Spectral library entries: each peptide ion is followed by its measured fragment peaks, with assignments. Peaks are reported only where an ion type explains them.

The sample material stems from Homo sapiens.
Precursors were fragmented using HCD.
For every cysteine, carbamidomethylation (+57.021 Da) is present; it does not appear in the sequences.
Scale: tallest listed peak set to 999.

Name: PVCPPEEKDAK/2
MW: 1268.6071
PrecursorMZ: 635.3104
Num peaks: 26
129.102 442 y1-H2O
130.087 126 y1-NH3
133.043 281 immonium C(cam)
147.113 305 y1
169.134 999 a2
197.129 640 b2
199.109 92 int PE-CO
218.150 267 y2
227.103 134 int PE
329.165 112 a3
356.147 75 int PEE
357.160 395 b3
453.199 120 int PPEE
457.235 149 y8++
461.271 130 y4
484.243 75 int PEEK
537.251 90 y9++
581.294 198 int PPEEK
590.316 108 y5
599.272 81 int PEEKD
696.320 282 int PPEEKD
816.411 458 y7
895.455 123 y8-H2O
913.464 877 y8
1055.491 67 y9-H2O
1073.494 189 y9
Confidence in the match: 99%

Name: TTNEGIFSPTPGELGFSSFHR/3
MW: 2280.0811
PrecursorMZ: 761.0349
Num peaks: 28
110.071 235 immonium H
120.080 444 immonium F
155.082 208 int PG
171.113 225 int GI
175.107 197 a2
175.119 466 y1
185.092 252 b2-H2O
199.107 316 int PT
203.103 141 b2
216.098 238 int TN
226.082 151 int NE-H2O
244.093 310 int NE
256.129 128 int TPG
284.124 466 int PGE
300.156 150 int EGI
301.114 252 int NEG
312.177 155 y2
397.206 211 int PGEL
546.275 170 y4
617.304 587 y11++
633.308 249 y5
667.823 168 y12++
780.372 204 y6
837.399 837 y7
950.486 358 y8
1136.546 280 y10
1233.599 999 y11
1431.696 361 y13
Confidence in the match: 99%

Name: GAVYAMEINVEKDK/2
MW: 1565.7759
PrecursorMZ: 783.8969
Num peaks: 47
129.066 36 b2
129.103 76 y1-H2O
130.087 37 y1-NH3
136.076 358 immonium Y
147.113 77 y1
200.140 51 a3
207.113 101 int YA-CO
228.135 878 b3
235.108 138 int YA
235.145 141 int VY-CO
244.130 40 y2-H2O
261.091 60 int ME
262.140 175 y2
263.140 114 int VY
334.177 75 int AVY
363.204 123 a4
372.224 42 y3-H2O
390.236 238 y3
391.197 137 b4
434.241 192 a5
462.236 225 b5
495.192 57 int YAME
501.269 88 y4-H2O
519.279 264 y4
553.286 128 y9++
565.283 46 a6
588.801 176 y10++
593.277 93 b6
618.347 146 y5
670.333 477 y11++
715.363 40 y6-NH3
719.866 139 y12++
720.368 146 y12++ M+1
722.320 95 b7
732.390 408 y6
835.403 44 b8
845.474 441 y7
956.514 82 y8-H2O
974.519 559 y8
1030.498 59 b10-H2O
1087.546 47 y9-H2O
1088.546 48 y9-H2O M+1
1105.560 999 y9
1159.572 53 y10-NH3
1176.597 890 y10
1339.662 509 y11
1420.686 37 b13
Confidence in the match: 99%

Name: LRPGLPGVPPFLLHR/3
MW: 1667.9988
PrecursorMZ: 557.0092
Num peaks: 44
120.081 54 immonium F
155.082 112 int PG
158.093 18 y1-NH3
167.119 23 int PP-CO
175.120 225 y1
195.114 27 int PP
217.134 148 int PF-CO
245.129 124 int PF
253.167 129 b2-NH3
268.166 43 int PGL
270.194 67 b2
295.152 28 y2-NH3
312.179 66 y2
317.707 23 b6++
342.183 42 int PPF
343.215 33 y5++
346.217 40 b7++
358.214 68 int PFL
391.739 479 y6++
395.752 51 b8++
408.236 18 y3-NH3
422.241 19 int PGLPG
424.268 28 b4
425.264 186 y3
440.265 895 y7++
455.267 47 int PPFL
471.299 18 int PFLL
509.358 92 a5
520.328 34 b5-NH3
521.321 34 y4-NH3
537.353 184 b5
538.349 384 y4
568.351 32 int PPFLL
608.355 33 int PFLLH
663.433 94 a7
685.417 344 y5
691.427 591 b7
705.411 77 int PPFLLH
762.501 999 a8
765.440 34 y6-NH3
782.470 789 y6
790.496 516 b8
862.503 27 y7-NH3
879.523 385 y7
Confidence in the match: 99%

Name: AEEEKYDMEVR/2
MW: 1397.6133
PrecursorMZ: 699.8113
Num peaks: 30
173.092 251 a2
175.119 167 y1
201.087 372 b2
231.097 27 int EE-CO
240.134 173 int EK-H2O
241.082 66 int EE-H2O
258.144 30 int EK
259.091 119 int EE
274.187 472 y2
330.129 204 b3
459.173 125 b4
470.732 102 y7++
526.248 111 y8-H2O++
534.273 312 y4
587.269 38 b5
590.769 275 y9-H2O++
599.774 158 y9++
649.299 366 y5
655.286 35 y10-H2O++
655.789 80 y10-NH3++
664.299 105 y10++
690.811 109 parent-H2O++
691.310 117 parent-H2O++ M+1
750.326 112 b6
812.360 999 y6
865.352 71 b7
940.453 354 y7
1069.497 238 y8
1125.443 37 b9
1198.542 192 y9
Confidence in the match: 99%

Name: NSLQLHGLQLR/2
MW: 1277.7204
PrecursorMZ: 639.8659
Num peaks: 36
110.071 55 immonium H
174.087 107 a2
175.119 135 y1
184.071 43 b2-H2O
202.082 307 b2
242.149 105 int LQ
287.171 61 a3
288.202 53 y2
297.154 154 b3-H2O
298.139 62 b3-NH3
315.165 300 b3
329.182 53 int SLQ
362.215 116 y6++
416.262 102 y3
418.755 65 y7++
426.198 61 b4-NH3
443.224 178 b4
482.787 61 y8++
529.343 82 y4
539.333 182 y9++
556.307 83 b5
573.838 40 y10-H2O++
582.845 139 y10++
586.366 726 y5
630.860 103 parent-H2O++
631.355 331 parent-NH3++
665.375 77 a6
693.365 87 b6
706.394 40 y6-NH3
723.423 999 y6
750.391 41 b7
836.507 586 y7
947.538 80 y8-NH3
964.565 499 y8
1077.656 111 y9
1104.610 40 b10
Confidence in the match: 99%